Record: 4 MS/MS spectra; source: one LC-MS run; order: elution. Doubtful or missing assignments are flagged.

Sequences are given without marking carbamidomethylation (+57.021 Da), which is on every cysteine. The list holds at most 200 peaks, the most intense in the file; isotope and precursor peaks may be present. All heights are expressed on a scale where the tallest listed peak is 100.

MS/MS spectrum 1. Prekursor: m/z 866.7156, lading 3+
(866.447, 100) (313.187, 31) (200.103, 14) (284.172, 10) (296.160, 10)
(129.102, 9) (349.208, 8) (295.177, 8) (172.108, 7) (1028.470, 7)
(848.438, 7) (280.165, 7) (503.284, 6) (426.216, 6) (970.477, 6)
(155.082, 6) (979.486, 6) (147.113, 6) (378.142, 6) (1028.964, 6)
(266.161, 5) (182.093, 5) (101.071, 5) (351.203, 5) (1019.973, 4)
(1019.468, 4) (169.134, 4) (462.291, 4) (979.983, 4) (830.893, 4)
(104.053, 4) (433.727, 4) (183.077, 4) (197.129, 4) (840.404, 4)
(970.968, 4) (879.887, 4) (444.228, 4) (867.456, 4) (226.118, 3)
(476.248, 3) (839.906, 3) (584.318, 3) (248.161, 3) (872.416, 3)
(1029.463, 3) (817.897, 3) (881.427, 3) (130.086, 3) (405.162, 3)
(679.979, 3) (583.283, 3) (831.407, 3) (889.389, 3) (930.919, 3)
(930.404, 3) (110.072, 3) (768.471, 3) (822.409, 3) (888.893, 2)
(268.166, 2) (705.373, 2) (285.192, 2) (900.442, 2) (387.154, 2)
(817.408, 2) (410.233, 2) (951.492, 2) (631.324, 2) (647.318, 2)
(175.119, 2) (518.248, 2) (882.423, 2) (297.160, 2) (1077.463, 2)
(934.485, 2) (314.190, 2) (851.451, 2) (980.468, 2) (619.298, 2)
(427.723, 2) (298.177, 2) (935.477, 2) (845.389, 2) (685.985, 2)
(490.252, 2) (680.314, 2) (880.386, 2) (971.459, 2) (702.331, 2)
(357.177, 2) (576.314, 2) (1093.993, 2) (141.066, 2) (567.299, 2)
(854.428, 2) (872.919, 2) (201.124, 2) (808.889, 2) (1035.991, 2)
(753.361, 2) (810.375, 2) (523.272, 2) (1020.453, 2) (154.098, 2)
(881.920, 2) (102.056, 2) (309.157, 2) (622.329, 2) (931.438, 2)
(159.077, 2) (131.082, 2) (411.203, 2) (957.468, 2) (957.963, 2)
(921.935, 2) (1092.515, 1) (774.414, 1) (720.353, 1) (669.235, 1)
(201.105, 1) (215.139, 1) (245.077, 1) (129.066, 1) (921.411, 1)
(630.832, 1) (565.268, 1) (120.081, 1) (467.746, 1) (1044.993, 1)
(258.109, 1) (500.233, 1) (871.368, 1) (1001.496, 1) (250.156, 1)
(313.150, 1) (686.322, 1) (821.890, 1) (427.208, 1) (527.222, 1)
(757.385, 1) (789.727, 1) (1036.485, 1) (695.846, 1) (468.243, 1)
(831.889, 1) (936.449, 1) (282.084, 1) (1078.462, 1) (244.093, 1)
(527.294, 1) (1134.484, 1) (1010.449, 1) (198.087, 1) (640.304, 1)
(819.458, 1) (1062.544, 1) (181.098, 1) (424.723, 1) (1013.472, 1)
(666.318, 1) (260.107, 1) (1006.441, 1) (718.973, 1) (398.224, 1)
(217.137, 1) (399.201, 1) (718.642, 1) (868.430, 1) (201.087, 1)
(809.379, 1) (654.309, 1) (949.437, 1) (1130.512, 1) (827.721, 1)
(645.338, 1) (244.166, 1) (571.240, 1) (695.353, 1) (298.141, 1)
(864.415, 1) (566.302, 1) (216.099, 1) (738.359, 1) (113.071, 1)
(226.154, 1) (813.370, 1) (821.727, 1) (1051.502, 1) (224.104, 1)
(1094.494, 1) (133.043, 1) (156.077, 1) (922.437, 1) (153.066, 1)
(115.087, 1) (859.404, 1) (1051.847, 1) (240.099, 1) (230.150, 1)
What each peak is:
- y1, 147.11
- y2, 284.17
- y3, 399.20
- y4, 527.29
- y5, 584.32
- y8²⁺, 433.73
- y10, 1134.48
- y16²⁺, 888.89
- y19²⁺, 1077.46
- b2, 200.10
- b3, 313.19
- b4, 444.23
- y1-H2O, 129.10
- y1-NH3, 130.09
- y2-H2O, 266.16
- y5-H2O, 566.30
- y6-NH3, 695.35
- y8-H2O, 848.44
- y8-H2O²⁺, 424.72
- y16-H3PO4²⁺, 839.91
- y16-H2O²⁺, 879.89
- y17-H3PO4²⁺, 930.40
- y20-H3PO4²⁺, 1093.99
- b2-H2O, 182.09
- b2-NH3, 183.08
- b3-H2O, 295.18
- b3-NH3, 296.16
- b4-H2O, 426.22
- b5-H2O, 523.27
- b9-H2O, 1028.47
- a1, 101.07
- a2, 172.11
- a3, 285.19
- internal AS-CO, 131.08
- internal AS-H2O, 141.07
- internal PG, 155.08
- internal AS, 159.08
- internal PV-CO, 169.13
- internal PV, 197.13
- internal PQ, 226.12
- internal VC, 260.11
- internal PVT[+79.9663], 378.14
- internal PGQGKD, 583.28
- imm. M, 104.05
- imm. H, 110.07
- imm. C(cam), 133.04
- b2+i, 201.11
- b3+i, 314.19
- y16-H3PO4²⁺+i, 840.40
- y16-H2O²⁺+i, 880.39
- y16²⁺+i, 889.39
- y20-H3PO4²⁺+i, 1094.49
Proposed sequence: QALMPVT[+79.9663]PQASVCTS[+79.9663]PGQGKDHK at M+1
Reliability: 50%
Alternative assignments: QALMPVT[+79.9663]PQAS[+79.9663]VCTSPGQGKDHK at M+1, probability 20%; QALMPVT[+79.9663]PQASVCT[+79.9663]SPGQGKDHK at M+1, probability 15%

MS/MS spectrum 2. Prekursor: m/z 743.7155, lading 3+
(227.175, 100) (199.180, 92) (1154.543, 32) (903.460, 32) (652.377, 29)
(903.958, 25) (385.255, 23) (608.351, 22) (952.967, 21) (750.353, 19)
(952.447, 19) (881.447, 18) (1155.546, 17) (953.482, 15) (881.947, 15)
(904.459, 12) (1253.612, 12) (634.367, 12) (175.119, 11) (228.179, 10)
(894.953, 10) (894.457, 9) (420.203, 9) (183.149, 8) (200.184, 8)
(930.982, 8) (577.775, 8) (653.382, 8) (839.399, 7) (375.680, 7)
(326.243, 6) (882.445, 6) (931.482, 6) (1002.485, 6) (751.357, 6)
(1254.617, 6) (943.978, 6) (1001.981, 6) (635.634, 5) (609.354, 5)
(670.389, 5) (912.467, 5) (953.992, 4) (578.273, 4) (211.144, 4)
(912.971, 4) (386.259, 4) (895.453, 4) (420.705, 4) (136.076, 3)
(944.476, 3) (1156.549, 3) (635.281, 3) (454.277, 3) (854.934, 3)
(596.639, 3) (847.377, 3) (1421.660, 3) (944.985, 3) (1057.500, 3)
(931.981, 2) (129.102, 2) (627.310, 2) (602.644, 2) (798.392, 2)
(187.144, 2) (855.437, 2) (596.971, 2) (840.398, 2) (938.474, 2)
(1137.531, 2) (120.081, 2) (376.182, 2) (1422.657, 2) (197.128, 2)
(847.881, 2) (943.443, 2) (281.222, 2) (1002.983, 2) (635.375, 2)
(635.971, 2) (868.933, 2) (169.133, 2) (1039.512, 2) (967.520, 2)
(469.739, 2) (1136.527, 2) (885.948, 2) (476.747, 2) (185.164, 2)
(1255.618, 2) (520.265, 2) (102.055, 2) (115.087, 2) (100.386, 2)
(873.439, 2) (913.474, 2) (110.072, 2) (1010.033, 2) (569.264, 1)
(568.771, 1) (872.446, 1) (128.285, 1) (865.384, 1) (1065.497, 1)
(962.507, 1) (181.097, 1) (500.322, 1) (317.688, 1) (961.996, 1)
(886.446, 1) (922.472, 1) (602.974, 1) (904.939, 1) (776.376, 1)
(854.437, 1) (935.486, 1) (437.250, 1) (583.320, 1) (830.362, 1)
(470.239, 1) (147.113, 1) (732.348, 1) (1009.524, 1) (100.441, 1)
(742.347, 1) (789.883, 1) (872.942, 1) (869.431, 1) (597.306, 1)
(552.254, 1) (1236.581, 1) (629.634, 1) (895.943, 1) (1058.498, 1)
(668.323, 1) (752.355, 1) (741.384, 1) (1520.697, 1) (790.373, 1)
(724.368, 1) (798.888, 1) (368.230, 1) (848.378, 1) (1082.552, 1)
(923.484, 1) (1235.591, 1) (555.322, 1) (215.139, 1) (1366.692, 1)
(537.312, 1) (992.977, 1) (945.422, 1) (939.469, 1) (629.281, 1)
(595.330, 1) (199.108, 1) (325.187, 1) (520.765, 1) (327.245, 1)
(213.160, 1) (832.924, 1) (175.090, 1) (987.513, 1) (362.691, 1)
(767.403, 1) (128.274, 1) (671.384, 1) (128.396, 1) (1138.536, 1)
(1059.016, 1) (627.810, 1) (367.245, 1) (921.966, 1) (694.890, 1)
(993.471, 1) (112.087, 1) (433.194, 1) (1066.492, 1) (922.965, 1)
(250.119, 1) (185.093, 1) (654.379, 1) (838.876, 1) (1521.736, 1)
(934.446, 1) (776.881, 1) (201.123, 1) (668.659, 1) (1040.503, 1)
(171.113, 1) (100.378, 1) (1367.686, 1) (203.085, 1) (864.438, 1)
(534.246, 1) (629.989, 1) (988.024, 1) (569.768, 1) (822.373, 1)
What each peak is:
- y1, 175.12
- y3, 385.26
- y4, 552.25
- y6, 750.35
- y6²⁺, 375.68
- y7, 865.38
- y7²⁺, 433.19
- y9, 1065.50
- y14²⁺, 847.38
- y16²⁺, 952.45
- y17²⁺, 1001.98
- y17³⁺, 668.32
- b2, 227.18
- b3, 326.24
- y3-H2O, 367.25
- y3-NH3, 368.23
- y4-H3PO4, 454.28
- y4-H2O, 534.25
- y5-H3PO4, 555.32
- y6-H3PO4, 652.38
- y6-H2O, 732.35
- y7-H3PO4, 767.40
- y8-H3PO4, 854.44
- y9-H3PO4, 967.52
- y10-H3PO4, 1082.55
- y14-H3PO4²⁺, 798.39
- y15-H3PO4²⁺, 854.93
- y16-H3PO4²⁺, 903.46
- y16-H2O²⁺, 943.44
- y17-H2O²⁺, 992.98
- b17-H3PO4²⁺, 922.47
- a2, 199.18
- internal VP-CO, 169.13
- internal PT-CO, 171.11
- internal PT-H2O, 181.10
- internal PL-CO, 183.15
- internal IV-CO, 185.16
- internal VP, 197.13
- internal PT, 199.11
- internal IS, 201.12
- internal PL, 211.14
- internal IV, 213.16
- internal PLN, 325.19
- internal PLNNR, 595.33
- internal PLNNRE, 724.37
- imm. E, 102.06
- imm. R-NH3, 112.09
- a2+i, 200.18
- b2+i, 228.18
- b3+i, 327.25
- y6²⁺+i, 376.18
- y3+i, 386.26
- y6-H3PO4+i, 653.38
- y17³⁺+i, 668.66
- y6+i, 751.36
- y6+2i, 752.36
- y14-H3PO4²⁺+i, 798.89
- y14²⁺+i, 847.88
- y14²⁺+2i, 848.38
- y15-H3PO4²⁺+i, 855.44
- y16-H3PO4²⁺+i, 903.96
- y16-H3PO4²⁺+2i, 904.46
- y17-H2O²⁺+i, 993.47
- y17²⁺+i, 1002.49
- y17²⁺+2i, 1002.98
- y9+i, 1066.49
Proposed sequence: IIVPLNNREN[+0.9840]ISDPTS[+79.9663]PLR
Reliability: 40%
Alternative assignments: IIVPLNN[+0.9840]RENISDPTS[+79.9663]PLR, probability 35%; IIVPLN[+0.9840]NRENISDPTS[+79.9663]PLR, probability 10%
From protein: Immunoglobulin J chain (JCHAIN, P01591)
Location: 62-80
Taxon: Homo sapiens

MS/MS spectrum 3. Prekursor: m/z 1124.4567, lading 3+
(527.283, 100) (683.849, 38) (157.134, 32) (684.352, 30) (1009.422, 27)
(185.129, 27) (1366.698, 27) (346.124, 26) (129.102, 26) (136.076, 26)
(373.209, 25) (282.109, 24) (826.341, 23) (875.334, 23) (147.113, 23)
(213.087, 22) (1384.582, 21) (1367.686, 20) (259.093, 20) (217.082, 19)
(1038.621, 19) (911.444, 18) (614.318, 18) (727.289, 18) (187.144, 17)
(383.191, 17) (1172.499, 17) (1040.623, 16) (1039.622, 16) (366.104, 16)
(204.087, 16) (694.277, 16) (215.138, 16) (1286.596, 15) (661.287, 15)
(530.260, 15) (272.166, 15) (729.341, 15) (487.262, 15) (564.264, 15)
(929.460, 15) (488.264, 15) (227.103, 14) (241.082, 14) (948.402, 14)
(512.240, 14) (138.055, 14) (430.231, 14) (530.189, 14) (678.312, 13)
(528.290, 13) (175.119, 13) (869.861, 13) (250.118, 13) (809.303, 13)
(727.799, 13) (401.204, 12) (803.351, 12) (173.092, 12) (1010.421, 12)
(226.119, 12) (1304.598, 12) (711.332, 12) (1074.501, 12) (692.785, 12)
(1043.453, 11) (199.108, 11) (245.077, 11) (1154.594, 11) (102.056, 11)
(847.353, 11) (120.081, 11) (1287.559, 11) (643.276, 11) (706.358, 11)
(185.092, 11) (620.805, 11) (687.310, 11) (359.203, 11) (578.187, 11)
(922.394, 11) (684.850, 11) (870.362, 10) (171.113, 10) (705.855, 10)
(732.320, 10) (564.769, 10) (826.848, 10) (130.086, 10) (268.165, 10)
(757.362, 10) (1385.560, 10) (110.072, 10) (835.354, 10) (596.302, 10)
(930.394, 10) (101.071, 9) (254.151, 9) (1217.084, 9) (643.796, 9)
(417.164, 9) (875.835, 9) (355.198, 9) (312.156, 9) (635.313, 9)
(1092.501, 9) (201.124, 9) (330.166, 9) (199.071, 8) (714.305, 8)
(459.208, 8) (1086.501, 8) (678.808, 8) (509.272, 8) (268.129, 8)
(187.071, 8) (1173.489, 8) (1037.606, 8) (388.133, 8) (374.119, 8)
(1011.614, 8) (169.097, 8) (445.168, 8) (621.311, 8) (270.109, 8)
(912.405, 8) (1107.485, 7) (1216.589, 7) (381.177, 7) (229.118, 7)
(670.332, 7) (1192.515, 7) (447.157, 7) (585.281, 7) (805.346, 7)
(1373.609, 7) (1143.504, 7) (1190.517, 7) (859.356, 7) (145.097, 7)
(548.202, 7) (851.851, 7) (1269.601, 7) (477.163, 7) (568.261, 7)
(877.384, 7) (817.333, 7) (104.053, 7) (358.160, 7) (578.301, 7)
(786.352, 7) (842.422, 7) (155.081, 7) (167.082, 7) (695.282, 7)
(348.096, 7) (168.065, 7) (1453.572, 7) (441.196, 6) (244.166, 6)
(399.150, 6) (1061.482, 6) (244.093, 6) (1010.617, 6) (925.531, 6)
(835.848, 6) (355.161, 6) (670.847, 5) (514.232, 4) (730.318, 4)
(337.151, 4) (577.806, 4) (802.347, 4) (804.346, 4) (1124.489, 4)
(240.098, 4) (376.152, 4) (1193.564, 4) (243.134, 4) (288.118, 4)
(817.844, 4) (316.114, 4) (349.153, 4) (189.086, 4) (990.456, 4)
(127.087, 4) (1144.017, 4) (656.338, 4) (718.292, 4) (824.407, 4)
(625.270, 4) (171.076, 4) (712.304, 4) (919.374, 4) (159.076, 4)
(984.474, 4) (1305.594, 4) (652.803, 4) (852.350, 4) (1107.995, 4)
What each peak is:
- y1, 147.11
- y3, 373.21
- y4, 430.23
- y5, 527.28
- y6, 694.28
- y7, 809.30
- y8, 922.39
- y9, 1009.42
- y10, 1172.50
- y12, 1384.58
- y12²⁺, 692.79
- y15²⁺, 835.35
- b2, 185.13
- b3, 272.17
- b4, 401.20
- b6, 661.29
- b7, 732.32
- b8, 847.35
- b9, 948.40
- b10, 1061.48
- b11, 1190.52
- y1-H2O, 129.10
- y1-NH3, 130.09
- y3-H2O, 355.20
- y5-H2O, 509.27
- y6-H3PO4, 596.30
- y7-H3PO4, 711.33
- y8-H3PO4, 824.41
- y9-H3PO4, 911.44
- y10-H3PO4, 1074.50
- y12-H3PO4, 1286.60
- y12-H3PO4²⁺, 643.80
- y13-H3PO4, 1373.61
- y13-H2O, 1453.57
- y13-H3PO4²⁺, 687.31
- y13-H2O²⁺, 727.29
- y15-H3PO4²⁺, 786.35
- y15-H2O²⁺, 826.34
- y16-H3PO4²⁺, 869.86
- b3-H2O, 254.15
- b4-H2O, 383.19
- b5-H2O, 512.24
- b6-H2O, 643.28
- b7-H2O, 714.31
- b9-H2O, 930.39
- a2, 157.13
- a3, 244.17
- internal PG-CO, 127.09
- internal PG, 155.08
- internal SA, 159.08
- internal SP-H2O, 167.08
- internal TS-H2O, 171.08
- internal PT-CO, 171.11
- internal SP, 185.09
- internal AD, 187.07
- internal TL-CO, 187.14
- internal TS, 189.09
- internal SE-H2O, 199.07
- internal PT, 199.11
- internal LS, 201.12
- internal PD, 213.09
- internal TL, 215.14
- internal SE, 217.08
- internal PE, 227.10
- internal LD, 229.12
- internal EE-H2O, 241.08
- internal LE, 243.13
- internal EE, 259.09
- internal ADT-H2O, 270.11
- internal ADT, 288.12
- internal LSE-H2O, 312.16
- internal EEG, 316.11
- internal LSE, 330.17
- internal SEE, 346.12
- internal S[+79.9663]PT-H2O, 348.10
- internal S[+79.9663]PT, 366.10
- internal PDY, 376.15
- internal PGPE, 381.18
- internal EMAD, 447.16
- internal LSEE, 459.21
- internal SEEM, 477.16
- imm. E, 102.06
- imm. M, 104.05
- imm. Y, 136.08
- y5+i, 528.29
- y6+i, 695.28
- y15-H2O²⁺+i, 826.85
- y15²⁺+i, 835.85
- y16-H3PO4²⁺+i, 870.36
- y9+i, 1010.42
Proposed sequence: ALSEEMADTLEEGSAS[+79.9663]PTSPDYSLDS[+79.9663]PGPEK at M+1
Reliability: 55%
Alternative assignments: ALSEEMADTLEEGSASPTS[+79.9663]PDYSLDS[+79.9663]PGPEK at M+1, probability 30%; ALSEEMADTLEEGSASPT[+79.9663]SPDYSLDS[+79.9663]PGPEK at M+1, probability 5%; ALSEEMADTLEEGS[+79.9663]ASPTSPDYSLDS[+79.9663]PGPEK at M+1, probability 5%
From protein: SAM and SH3 domain-containing protein 3 (SASH3, O75995)
Location: 95-125
Taxon: Homo sapiens

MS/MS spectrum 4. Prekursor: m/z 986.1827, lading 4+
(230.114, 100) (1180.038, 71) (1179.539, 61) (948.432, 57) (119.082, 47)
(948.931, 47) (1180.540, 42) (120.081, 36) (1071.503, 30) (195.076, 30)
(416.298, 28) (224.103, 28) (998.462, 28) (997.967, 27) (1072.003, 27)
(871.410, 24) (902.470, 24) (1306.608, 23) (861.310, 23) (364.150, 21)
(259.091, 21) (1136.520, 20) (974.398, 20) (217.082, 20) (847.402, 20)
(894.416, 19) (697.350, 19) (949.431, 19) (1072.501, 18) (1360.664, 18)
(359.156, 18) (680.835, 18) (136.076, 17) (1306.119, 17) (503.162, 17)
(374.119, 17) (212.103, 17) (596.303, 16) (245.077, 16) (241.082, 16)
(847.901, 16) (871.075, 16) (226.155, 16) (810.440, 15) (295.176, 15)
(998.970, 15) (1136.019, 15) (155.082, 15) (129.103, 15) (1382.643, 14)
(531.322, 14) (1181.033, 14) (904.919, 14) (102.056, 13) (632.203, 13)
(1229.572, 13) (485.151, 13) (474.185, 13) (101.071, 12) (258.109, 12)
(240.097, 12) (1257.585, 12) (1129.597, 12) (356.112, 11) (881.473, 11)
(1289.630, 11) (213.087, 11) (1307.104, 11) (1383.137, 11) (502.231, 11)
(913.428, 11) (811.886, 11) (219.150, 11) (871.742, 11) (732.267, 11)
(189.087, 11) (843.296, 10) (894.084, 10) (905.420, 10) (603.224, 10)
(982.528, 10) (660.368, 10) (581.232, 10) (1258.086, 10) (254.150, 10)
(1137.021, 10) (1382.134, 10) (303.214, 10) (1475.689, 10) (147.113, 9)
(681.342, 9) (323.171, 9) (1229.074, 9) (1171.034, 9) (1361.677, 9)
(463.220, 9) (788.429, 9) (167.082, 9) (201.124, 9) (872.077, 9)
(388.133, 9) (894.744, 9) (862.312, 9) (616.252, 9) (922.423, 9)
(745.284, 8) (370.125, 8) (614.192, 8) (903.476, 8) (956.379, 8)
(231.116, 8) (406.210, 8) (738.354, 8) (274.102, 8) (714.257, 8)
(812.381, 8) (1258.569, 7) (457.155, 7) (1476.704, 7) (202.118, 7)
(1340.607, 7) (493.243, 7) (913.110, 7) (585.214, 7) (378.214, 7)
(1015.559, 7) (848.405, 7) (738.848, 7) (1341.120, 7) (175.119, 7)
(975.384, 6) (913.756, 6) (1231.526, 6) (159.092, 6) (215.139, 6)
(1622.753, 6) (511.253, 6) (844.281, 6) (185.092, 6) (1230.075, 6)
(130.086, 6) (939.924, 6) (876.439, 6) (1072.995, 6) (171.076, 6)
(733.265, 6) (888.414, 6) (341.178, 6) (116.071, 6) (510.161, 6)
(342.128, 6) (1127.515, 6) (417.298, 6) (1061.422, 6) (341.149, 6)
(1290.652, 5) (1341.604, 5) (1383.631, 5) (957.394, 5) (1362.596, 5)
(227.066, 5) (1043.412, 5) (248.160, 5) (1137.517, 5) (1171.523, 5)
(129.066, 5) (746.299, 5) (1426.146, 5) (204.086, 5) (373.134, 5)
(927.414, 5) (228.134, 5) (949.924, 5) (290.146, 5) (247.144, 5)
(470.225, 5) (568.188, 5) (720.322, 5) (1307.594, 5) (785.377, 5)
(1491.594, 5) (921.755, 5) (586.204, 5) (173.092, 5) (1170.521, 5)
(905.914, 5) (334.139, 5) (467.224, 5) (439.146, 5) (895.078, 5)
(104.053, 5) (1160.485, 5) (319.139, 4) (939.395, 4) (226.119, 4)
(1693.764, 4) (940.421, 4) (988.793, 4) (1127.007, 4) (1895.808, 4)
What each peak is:
- y1, 147.11
- y2, 303.21
- y3, 416.30
- y4, 531.32
- y5, 660.37
- y6, 788.43
- y7, 902.47
- y8, 1015.56
- y9, 1129.60
- y10, 1289.63
- y11, 1360.66
- y11²⁺, 680.84
- y12, 1475.69
- y12²⁺, 738.35
- y13, 1622.75
- y13²⁺, 811.89
- y14²⁺, 847.40
- y15²⁺, 904.92
- y16²⁺, 948.43
- y17²⁺, 997.97
- y18²⁺, 1071.50
- y19²⁺, 1136.02
- y20²⁺, 1179.54
- y21²⁺, 1229.07
- y22²⁺, 1257.59
- y23²⁺, 1306.12
- y23³⁺, 871.08
- b2, 230.11
- b3, 359.16
- b4, 474.19
- b5, 603.22
- b6, 732.27
- b7, 861.31
- b8, 974.40
- b9, 1061.42
- y1-H2O, 129.10
- y1-NH3, 130.09
- y16-NH3²⁺, 939.92
- y19-H2O²⁺, 1127.01
- y20-H2O²⁺, 1170.52
- y20-NH3²⁺, 1171.03
- y24-H3PO4²⁺, 1340.61
- b2-H2O, 212.10
- b2-NH3, 213.09
- b3-H2O, 341.15
- b3-NH3, 342.13
- b4-NH3, 457.16
- b5-H2O, 585.21
- b5-NH3, 586.20
- b6-H2O, 714.26
- b7-H2O, 843.30
- b7-NH3, 844.28
- b8-H2O, 956.38
- b9-H2O, 1043.41
- a2, 202.12
- internal PG, 155.08
- internal ST-H2O, 171.08
- internal ST, 189.09
- internal IS, 201.12
- internal SE, 217.08
- internal FV-CO, 219.15
- internal ED-H2O, 227.07
- internal NL, 228.13
- internal QE-H2O, 240.10
- internal EE-H2O, 241.08
- internal ED, 245.08
- internal FV, 247.14
- internal PGV, 254.15
- internal QE, 258.11
- internal EE, 259.09
- internal SDA, 274.10
- internal DAF, 334.14
- internal SEF, 364.15
- internal EEE-H2O, 370.13
- internal QED, 373.13
- internal EDE, 374.12
- internal EEE, 388.13
- internal VSEF, 463.22
- internal PGVSE, 470.23
- internal EDEE, 503.16
- imm. Q, 101.07
- imm. E, 102.06
- imm. F, 120.08
- b2+i, 231.12
- y3+i, 417.30
- y11²⁺+i, 681.34
- b6+i, 733.27
- y13²⁺+i, 812.38
- y14²⁺+i, 847.90
- y14²⁺+2i, 848.41
- b7+i, 862.31
- y23³⁺+i, 871.41
- y23³⁺+2i, 871.74
- y23³⁺+3i, 872.08
- y7+i, 903.48
- y15²⁺+i, 905.42
- y15²⁺+2i, 905.91
- y16-NH3²⁺+i, 940.42
- y16²⁺+i, 948.93
- y16²⁺+2i, 949.43
- y16²⁺+3i, 949.92
- y17²⁺+i, 998.46
- y17²⁺+2i, 998.97
- y18²⁺+i, 1072.00
- y18²⁺+2i, 1072.50
- y18²⁺+3i, 1073.00
- y19-H2O²⁺+i, 1127.52
- y19²⁺+i, 1136.52
- y19²⁺+2i, 1137.02
- y19²⁺+3i, 1137.52
- y20²⁺+i, 1180.04
- y20²⁺+2i, 1180.54
- y20²⁺+3i, 1181.03
- y21²⁺+i, 1229.57
- y21²⁺+2i, 1230.08
- y22²⁺+i, 1258.09
- y24-H3PO4²⁺+i, 1341.12
- y11+i, 1361.68
- y12+i, 1476.70
Proposed sequence: TQEDEEEISTS[+79.9663]PGVSEFVSDAFDACNLNQEDLRK at M+2
Reliability: 85%
Alternative assignments: TQEDEEEIS[+79.9663]TSPGVSEFVSDAFDACNLNQEDLRK at M+2, probability 10%; TQEDEEEIST[+79.9663]SPGVSEFVSDAFDACNLNQEDLRK at M+2, probability 5%
Modifications: phosphorylation on S11
Share of listed intensity explained: 70%
From protein: Synapse-associated protein 1 (SYAP1, Q96A49)
Location: 259-292
Taxon: Homo sapiens
Residues the ladder does not order: T1-Q2, T10-S11

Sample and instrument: Source species: Homo sapiens. Sample details: health: multiple myeloma; strain: MM.1S; extract: phosphopeptide enrichment (Fe3+-IMAC). The peptides come from proteins digested with trypsin. For these measurements the instrument was Q Exactive Plus and fragmentation was done by HCD.